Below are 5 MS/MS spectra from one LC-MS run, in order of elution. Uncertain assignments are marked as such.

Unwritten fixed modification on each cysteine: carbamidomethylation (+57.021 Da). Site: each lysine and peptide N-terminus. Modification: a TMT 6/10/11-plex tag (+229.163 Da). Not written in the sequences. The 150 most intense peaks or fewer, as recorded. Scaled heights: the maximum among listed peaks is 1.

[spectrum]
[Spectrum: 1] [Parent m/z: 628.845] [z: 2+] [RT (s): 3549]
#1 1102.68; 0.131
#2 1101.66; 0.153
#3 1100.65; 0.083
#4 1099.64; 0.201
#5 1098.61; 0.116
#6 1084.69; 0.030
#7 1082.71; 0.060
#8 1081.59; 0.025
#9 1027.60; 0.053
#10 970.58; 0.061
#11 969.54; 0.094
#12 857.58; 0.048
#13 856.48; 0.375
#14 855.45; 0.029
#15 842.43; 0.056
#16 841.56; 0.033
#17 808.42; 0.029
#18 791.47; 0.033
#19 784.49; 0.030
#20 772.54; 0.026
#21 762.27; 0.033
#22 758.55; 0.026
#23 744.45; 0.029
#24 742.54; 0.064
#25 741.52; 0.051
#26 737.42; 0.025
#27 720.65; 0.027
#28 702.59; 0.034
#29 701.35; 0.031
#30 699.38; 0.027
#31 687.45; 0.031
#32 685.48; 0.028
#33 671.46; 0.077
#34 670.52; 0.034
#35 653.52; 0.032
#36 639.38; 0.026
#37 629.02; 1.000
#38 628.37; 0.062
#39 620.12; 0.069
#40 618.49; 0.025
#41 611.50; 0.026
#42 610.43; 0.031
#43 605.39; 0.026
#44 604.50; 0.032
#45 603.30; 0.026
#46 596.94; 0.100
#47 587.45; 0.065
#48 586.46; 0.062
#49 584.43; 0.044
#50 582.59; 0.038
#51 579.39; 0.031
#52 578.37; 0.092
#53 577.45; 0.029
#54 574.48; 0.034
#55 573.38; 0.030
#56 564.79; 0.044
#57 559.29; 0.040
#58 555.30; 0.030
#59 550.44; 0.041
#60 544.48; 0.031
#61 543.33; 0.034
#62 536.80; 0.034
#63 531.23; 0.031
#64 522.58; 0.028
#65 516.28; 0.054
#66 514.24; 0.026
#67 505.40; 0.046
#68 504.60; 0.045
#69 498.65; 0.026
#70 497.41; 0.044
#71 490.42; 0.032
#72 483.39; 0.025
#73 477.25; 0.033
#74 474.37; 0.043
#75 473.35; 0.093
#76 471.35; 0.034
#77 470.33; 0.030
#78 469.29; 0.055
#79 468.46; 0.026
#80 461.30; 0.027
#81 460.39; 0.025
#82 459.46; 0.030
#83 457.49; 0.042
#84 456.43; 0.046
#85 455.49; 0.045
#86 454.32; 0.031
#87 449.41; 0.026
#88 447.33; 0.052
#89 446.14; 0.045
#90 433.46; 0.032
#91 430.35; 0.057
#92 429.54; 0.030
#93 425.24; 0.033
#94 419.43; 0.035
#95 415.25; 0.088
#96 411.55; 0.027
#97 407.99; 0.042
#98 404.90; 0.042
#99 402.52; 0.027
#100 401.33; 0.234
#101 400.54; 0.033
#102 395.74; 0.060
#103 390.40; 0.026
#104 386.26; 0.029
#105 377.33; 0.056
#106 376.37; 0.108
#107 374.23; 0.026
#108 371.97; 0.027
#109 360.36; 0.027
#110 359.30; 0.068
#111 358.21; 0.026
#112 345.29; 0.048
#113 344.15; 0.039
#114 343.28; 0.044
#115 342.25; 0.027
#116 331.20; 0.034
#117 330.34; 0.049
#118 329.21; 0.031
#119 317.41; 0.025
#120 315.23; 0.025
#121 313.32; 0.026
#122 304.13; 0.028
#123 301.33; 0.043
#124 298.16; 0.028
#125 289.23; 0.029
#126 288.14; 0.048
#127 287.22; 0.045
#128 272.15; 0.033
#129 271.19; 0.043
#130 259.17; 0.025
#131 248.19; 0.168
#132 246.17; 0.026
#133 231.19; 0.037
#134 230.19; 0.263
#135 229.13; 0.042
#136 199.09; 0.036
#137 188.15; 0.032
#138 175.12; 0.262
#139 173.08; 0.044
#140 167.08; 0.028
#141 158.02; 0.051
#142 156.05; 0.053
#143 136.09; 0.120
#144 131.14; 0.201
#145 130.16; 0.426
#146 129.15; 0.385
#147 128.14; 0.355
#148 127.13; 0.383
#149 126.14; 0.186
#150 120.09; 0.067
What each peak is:
175.12 → y1
288.14 → y2
401.33 → y3
516.28 → y4
842.43 → y6
970.58 → y7
287.22 → b1
415.25 → b2
578.37 → b3
856.48 → b5
969.54 → b6
1082.71 → b7
271.19 → y2-NH3
550.44 → a3
620.12 → precursor-H2O^2
136.09 → immonium Y
402.52 → y3 M+1
579.39 → b3 M+1
857.58 → b5 M+1
Peptide call: GQYYDLLR
Certainty: 99%

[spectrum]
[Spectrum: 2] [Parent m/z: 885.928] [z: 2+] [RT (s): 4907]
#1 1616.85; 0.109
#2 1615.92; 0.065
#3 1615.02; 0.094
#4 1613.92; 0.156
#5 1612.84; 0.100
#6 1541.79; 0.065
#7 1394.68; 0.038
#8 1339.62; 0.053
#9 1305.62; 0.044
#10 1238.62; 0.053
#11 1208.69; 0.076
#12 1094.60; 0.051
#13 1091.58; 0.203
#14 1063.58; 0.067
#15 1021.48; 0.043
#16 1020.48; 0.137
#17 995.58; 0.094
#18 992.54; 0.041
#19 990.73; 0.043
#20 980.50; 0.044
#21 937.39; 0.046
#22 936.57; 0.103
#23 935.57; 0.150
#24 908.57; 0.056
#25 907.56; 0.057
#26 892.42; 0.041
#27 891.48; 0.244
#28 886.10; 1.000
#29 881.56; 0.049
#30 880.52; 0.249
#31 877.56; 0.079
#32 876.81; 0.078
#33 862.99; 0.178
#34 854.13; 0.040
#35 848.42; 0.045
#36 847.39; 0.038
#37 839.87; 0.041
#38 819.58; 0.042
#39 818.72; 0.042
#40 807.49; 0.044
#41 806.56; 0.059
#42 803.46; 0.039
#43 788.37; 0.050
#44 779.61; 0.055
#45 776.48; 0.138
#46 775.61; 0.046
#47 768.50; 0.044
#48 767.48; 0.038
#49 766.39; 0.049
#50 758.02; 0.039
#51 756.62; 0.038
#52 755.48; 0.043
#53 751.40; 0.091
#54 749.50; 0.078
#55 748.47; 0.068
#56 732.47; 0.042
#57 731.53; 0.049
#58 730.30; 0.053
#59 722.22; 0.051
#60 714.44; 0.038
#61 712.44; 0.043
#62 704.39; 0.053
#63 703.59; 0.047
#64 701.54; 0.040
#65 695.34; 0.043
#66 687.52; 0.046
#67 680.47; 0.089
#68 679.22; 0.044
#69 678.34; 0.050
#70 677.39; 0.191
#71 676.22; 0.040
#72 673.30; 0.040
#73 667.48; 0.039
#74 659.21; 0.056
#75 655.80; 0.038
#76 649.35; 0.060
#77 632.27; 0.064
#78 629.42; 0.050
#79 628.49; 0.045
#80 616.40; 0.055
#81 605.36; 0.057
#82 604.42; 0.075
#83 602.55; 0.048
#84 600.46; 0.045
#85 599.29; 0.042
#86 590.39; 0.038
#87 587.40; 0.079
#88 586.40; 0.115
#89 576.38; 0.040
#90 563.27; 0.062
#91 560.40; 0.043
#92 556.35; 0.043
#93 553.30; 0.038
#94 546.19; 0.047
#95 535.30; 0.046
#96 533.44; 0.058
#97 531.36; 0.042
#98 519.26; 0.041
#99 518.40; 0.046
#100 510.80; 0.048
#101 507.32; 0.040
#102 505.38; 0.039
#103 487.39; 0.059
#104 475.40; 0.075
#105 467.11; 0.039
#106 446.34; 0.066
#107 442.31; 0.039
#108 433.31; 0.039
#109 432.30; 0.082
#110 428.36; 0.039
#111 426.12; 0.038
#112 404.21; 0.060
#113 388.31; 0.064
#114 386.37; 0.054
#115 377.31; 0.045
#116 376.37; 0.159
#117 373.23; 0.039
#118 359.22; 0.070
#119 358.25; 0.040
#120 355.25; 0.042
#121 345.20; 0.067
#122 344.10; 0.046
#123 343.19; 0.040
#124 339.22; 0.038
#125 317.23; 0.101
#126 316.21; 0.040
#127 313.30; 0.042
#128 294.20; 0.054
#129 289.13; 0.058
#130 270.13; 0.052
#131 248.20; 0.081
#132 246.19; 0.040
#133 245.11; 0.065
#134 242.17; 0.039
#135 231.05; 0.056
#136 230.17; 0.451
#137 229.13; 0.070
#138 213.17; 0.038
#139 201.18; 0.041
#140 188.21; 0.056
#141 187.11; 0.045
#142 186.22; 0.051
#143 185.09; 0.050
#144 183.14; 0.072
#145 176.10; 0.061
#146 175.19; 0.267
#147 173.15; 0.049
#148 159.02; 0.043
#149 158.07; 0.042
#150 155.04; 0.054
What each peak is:
175.19 → y1
246.19 → y2
359.22 → y3
446.34 → y4
533.44 → y5
680.47 → y6
751.40 → y7
376.37 → y7^2
880.52 → y8
995.58 → y9
1094.60 → y10
1208.69 → y11
1339.62 → y12
345.20 → b1
432.30 → b2
563.27 → b3
677.39 → b4
776.48 → b5
891.48 → b6
1020.48 → b7
1091.58 → b8
1238.62 → b9
428.36 → y4-H2O
1394.68 → b11-H2O
317.23 → a1
404.21 → a2
535.30 → a3
649.35 → a4
748.47 → a5
678.34 → b4 M+1
881.56 → y8 M+1
892.42 → b6 M+1
1021.48 → b7 M+1
Peptide call: S[Formyl]SMNVDEAFSSLAR
Certainty: 45%
Alternative assignments: SS[Formyl]MNVDEAFSSLAR (confidence 40%)
Positional isomers that this scan does not fully resolve.

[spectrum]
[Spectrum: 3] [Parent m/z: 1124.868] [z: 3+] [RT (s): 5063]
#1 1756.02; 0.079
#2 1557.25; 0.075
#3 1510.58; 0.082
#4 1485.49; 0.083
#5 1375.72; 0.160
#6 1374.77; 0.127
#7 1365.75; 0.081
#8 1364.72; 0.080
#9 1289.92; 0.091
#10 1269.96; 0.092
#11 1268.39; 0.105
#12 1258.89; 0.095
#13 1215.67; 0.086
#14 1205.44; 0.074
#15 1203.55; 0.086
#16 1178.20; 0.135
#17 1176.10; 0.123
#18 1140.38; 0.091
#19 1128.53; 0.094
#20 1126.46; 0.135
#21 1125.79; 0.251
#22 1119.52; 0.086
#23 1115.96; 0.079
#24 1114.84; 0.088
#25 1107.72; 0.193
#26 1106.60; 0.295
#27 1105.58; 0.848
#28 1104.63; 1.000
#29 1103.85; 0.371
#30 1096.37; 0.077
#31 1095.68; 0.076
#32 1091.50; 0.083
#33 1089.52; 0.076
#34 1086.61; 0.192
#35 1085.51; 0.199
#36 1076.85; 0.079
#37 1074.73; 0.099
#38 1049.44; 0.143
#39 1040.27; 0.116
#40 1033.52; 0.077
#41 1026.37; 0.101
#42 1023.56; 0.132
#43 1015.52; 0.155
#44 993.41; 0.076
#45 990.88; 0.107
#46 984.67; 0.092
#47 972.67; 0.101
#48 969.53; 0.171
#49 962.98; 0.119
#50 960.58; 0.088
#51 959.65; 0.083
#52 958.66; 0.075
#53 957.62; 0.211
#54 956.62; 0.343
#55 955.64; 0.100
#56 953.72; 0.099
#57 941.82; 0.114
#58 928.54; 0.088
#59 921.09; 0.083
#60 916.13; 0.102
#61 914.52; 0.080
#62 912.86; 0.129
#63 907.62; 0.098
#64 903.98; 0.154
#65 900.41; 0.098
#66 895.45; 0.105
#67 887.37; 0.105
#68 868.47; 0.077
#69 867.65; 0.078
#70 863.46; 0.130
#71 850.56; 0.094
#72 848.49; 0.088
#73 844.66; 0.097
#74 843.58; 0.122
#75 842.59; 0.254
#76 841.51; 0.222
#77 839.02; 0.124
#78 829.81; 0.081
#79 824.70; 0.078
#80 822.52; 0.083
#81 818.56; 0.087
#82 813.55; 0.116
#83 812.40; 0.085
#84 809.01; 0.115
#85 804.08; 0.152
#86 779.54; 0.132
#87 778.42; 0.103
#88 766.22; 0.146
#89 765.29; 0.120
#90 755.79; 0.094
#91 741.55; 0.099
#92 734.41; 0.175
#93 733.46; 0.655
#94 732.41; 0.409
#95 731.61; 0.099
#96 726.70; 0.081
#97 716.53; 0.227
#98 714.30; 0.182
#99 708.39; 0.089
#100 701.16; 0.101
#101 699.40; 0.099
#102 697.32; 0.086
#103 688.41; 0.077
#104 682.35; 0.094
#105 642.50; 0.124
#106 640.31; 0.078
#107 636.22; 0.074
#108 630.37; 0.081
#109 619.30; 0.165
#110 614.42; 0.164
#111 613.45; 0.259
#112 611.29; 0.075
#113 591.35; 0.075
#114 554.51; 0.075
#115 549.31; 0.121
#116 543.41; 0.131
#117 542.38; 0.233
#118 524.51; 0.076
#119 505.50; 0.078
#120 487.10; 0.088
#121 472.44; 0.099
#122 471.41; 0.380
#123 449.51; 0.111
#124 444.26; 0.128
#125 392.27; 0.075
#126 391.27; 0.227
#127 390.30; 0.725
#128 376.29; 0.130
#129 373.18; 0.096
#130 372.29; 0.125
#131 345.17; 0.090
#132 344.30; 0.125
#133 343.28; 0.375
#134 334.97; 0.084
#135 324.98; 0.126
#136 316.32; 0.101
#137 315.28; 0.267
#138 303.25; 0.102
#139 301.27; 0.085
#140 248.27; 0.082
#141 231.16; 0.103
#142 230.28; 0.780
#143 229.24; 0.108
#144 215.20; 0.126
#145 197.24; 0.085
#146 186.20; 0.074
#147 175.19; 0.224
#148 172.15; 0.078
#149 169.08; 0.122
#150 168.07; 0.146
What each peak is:
175.19 → y1
303.25 → y3
390.30 → y4
619.30 → y7
732.41 → y8
960.58 → y10
1104.63 → y12
343.28 → b1
172.15 → b1^2
471.41 → b2
542.38 → b3
613.45 → b4
841.51 → b6
956.62 → b7
778.42 → b13^2
215.20 → y2-NH3
372.29 → y4-H2O
315.28 → a1
813.55 → a6
928.54 → a7
391.27 → y4 M+1
472.44 → b2 M+1
957.62 → b7 M+1
1105.58 → y12 M+1
Peptide call: LQAALDDEEAGGRPAM[Oxidation]EPGN[Deamidated]GSLDLGGDSAGR
Certainty: 95%

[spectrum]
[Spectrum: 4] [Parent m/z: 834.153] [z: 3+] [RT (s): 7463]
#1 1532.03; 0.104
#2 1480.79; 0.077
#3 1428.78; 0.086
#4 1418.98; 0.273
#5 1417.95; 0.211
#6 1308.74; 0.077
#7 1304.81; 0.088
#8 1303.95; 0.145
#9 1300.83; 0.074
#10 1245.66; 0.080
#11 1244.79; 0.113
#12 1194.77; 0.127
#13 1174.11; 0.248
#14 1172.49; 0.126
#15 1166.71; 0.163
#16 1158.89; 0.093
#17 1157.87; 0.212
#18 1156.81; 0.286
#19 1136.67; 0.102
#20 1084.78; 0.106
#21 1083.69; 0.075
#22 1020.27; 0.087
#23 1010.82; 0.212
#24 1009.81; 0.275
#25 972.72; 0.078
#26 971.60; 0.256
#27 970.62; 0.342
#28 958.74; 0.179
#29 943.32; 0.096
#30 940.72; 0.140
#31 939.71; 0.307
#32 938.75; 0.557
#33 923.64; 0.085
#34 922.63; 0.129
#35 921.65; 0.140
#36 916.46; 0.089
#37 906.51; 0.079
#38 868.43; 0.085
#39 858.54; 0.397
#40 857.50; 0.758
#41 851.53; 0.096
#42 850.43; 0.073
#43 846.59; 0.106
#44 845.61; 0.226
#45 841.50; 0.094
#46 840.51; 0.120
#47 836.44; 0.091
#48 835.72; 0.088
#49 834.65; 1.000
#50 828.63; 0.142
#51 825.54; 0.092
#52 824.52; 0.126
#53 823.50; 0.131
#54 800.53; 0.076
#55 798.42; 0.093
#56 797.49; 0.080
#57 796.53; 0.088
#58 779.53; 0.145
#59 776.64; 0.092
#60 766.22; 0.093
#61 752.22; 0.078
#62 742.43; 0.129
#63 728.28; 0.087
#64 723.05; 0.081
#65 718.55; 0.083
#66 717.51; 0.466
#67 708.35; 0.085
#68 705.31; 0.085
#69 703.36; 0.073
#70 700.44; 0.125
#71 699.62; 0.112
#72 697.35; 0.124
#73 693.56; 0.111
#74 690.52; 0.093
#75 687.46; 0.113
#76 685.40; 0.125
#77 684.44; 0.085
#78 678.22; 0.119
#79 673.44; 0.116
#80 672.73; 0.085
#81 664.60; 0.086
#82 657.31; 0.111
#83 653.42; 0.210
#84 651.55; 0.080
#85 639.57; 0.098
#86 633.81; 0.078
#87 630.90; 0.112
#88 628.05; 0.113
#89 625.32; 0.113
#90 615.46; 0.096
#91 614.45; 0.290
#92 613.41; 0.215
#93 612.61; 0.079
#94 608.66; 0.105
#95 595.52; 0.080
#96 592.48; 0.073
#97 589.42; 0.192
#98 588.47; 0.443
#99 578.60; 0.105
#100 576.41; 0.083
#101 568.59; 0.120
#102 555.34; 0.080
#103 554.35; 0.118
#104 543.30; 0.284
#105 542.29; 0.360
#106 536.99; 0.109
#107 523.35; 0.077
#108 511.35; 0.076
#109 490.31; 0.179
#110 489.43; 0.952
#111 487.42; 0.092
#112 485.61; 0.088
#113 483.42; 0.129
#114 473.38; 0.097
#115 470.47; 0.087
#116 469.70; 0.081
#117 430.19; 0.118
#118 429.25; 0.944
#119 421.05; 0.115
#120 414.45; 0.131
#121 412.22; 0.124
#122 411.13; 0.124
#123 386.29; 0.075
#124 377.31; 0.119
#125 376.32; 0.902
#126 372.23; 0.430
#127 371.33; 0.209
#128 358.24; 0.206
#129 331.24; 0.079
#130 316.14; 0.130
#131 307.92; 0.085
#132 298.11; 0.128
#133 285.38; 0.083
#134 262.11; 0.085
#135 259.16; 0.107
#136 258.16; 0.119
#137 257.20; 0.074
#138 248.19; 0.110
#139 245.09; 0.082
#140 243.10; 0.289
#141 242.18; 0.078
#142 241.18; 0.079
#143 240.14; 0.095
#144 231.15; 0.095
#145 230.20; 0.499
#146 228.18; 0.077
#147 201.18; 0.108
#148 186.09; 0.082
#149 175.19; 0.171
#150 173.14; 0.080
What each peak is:
175.19 → y1
371.33 → y3
938.75 → y6
1009.81 → y7
1156.81 → y8
1303.95 → y9
1417.95 → y10
766.22 → y11^2
358.24 → b1
429.25 → b2
614.45 → b4
742.43 → b5
857.50 → b6
970.62 → b7
1083.69 → b8
257.20 → y2-NH3
921.65 → y6-NH3
840.51 → b6-NH3
430.19 → b2 M+1
615.46 → b4 M+1
858.54 → b6 M+1
939.71 → y6 M+1
971.60 → b7 M+1
1010.82 → y7 M+1
1157.87 → y8 M+1
1304.81 → y9 M+1
Peptide call: QANAQDIINFFAPLKPVR
Certainty: 99%

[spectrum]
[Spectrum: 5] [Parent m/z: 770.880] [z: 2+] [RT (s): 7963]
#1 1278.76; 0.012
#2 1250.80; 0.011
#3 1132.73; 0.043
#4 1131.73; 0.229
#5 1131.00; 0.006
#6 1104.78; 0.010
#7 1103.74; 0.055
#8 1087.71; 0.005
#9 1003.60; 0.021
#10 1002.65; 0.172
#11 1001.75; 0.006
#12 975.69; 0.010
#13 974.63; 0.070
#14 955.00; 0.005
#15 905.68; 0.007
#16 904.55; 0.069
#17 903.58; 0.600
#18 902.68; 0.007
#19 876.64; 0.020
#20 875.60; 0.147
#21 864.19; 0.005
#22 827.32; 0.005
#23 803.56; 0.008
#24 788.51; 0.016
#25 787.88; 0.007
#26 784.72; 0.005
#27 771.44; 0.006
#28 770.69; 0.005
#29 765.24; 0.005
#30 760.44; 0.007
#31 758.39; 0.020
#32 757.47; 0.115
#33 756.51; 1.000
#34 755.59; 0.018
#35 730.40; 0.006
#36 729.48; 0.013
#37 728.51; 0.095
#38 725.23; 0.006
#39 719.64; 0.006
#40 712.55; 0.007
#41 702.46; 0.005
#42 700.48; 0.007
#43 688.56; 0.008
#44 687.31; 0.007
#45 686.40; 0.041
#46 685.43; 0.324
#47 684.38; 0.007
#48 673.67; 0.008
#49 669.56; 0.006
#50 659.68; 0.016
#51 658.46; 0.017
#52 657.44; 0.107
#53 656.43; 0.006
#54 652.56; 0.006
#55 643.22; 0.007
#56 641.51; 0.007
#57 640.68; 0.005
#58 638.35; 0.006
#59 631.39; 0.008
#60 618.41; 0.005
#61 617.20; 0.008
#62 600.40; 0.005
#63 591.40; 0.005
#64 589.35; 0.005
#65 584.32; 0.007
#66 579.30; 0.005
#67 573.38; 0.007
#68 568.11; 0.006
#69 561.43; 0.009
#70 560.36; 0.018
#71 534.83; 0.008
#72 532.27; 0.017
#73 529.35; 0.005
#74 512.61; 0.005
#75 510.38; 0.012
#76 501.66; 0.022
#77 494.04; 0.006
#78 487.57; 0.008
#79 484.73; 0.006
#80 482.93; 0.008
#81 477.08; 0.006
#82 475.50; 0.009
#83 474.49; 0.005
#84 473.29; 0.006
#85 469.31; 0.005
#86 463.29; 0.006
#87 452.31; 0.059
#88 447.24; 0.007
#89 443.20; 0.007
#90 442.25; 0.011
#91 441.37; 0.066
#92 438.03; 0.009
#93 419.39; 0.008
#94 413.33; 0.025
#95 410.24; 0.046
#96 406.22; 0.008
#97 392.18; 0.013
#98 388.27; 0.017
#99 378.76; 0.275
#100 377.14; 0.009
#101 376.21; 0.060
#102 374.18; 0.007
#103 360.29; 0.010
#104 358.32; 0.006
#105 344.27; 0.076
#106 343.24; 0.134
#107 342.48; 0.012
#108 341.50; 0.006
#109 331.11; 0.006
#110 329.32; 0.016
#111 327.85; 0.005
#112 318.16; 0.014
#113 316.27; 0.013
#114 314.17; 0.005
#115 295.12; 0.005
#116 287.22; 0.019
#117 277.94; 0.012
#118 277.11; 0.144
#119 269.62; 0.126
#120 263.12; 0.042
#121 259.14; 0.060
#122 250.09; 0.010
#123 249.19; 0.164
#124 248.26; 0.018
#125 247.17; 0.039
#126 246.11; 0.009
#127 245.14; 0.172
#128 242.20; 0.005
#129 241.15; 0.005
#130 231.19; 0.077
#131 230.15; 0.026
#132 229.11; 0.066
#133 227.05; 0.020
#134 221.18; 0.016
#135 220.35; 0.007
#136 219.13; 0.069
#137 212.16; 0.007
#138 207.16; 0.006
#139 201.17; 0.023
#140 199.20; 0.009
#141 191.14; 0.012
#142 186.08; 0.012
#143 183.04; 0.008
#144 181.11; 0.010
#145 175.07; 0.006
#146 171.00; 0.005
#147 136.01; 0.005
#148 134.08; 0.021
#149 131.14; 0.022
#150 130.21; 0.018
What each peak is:
134.08 → y1
263.12 → y2
410.24 → y3
344.27 → b2
441.37 → b3
685.43 → b5
756.51 → b6
903.58 → b7
1002.65 → b8
1131.73 → b9
245.14 → y2-H2O
259.14 → a1
413.33 → a3
657.44 → a5
728.51 → a6
875.60 → a7
974.63 → a8
1103.74 → a9
442.25 → b3 M+1
686.40 → b5 M+1
757.47 → b6 M+1
904.55 → b7 M+1
1132.73 → b9 M+1
Peptide call: GGPPFAFVEFED
Certainty: 99%

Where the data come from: Species of origin: Homo sapiens. Peptides were generated by digestion with trypsin. Fragmentation by HCD; spectra measured on Orbitrap Fusion. Fragment tolerance: 0.5 m/z.